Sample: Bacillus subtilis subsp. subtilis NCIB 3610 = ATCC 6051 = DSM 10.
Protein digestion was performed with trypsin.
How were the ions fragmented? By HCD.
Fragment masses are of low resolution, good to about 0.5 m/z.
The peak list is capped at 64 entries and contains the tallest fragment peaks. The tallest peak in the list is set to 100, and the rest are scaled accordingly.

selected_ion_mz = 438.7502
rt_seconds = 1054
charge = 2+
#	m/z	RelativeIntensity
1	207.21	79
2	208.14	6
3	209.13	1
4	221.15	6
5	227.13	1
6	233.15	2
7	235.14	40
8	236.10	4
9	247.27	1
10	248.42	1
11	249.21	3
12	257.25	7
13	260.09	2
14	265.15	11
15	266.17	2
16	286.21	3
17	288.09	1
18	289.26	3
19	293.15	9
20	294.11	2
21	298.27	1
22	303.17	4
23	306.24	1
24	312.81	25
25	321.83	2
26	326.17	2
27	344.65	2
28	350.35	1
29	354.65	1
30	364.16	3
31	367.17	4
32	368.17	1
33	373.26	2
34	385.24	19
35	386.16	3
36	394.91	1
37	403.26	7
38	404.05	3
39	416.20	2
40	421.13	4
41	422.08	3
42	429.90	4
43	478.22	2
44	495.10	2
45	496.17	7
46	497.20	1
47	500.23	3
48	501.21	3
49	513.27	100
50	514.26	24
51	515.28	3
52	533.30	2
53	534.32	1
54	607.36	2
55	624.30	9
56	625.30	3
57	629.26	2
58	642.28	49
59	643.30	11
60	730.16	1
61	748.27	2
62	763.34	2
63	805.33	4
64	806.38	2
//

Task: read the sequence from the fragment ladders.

The precursor, m/z 438.7502 with charge state 2+, has neutral mass 875.486 Da.

y series from the C-terminal end, starting value H2O + H+ (19.018):
y2 303.17: +284.15 = possibly F + H, or H + M(+15.99), or K/Q + R (order not shown)
y3 416.20: +113.03 = L/I
y4 513.27: +97.07 = P
y5 642.28: +129.01 = E
y6 805.33: +163.05 = Y
Final y -> MH+: 71.16 = A

b ladder as read from the N-terminus, with a proton (1.007) as the base:
b2 235.14: +234.13 = possibly A + Y, or F + S, or H + P, or M(+15.99) + S (order not shown)
b3 364.16: +129.02 = E

Result: AYEPL[gap 284.15], incomplete where a mass is shown. Mass does not tell L from I, so L stands for either.

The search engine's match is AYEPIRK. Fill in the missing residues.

RK weighs 284.196, for the gap of 284.15.
Total: 875.487 Da calculated, 875.486 Da from the precursor.

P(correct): 0.99
Matched peaks: 207.21 is a2, 235.14 is b2, 257.25 is y4 2+, 286.21 is y2-NH3, 303.17 is y2, 312.81 is y5-H2O 2+, 364.16 is b3, 403.26 is y6 2+, 416.20 is y3, 513.27 is y4, 514.26 is y4 13C, 624.30 is y5-H2O, 642.28 is y5, 643.30 is y5 13C, 805.33 is y6, 806.38 is y6 13C